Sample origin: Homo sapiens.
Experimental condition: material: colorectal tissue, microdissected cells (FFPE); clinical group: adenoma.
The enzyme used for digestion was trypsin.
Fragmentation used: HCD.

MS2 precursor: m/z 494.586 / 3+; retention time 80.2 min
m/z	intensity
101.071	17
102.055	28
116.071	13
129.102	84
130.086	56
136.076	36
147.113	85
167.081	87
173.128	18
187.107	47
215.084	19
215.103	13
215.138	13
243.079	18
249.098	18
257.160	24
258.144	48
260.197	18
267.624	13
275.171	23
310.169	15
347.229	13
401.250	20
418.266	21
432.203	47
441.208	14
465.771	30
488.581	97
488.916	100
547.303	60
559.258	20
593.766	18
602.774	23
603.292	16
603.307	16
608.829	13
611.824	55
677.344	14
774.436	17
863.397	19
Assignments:
m/z 101.071: a1
m/z 102.055: E immonium
m/z 129.102: y1-H2O
m/z 130.086: y1-NH3
m/z 136.076: Y immonium
m/z 147.113: y1
m/z 243.079: b2-NH3
m/z 258.144: internal VAS
m/z 260.197: y2
m/z 347.229: y3
m/z 401.250: y7^2+
m/z 418.266: y4
m/z 465.771: y8^2+
m/z 488.581: precursor-H2O^3+
m/z 488.916: precursor-H2O^3+ M+1
m/z 547.303: y9^2+
m/z 559.258: b9-H2O^2+
m/z 602.774: b10-H2O^2+
m/z 603.307: y10-NH3^2+
m/z 611.824: y10^2+
m/z 677.344: y11^2+
Call: QMEYERQVASLK (0.99)
Modifications: none; Chemical formula: C63H104N18O21S; Theoretical neutral mass: 1480.7344 Da; Protein's organism: Homo sapiens; Precursor neutral mass: 1480.736 Da; Order not shown by the fragments: R6-V8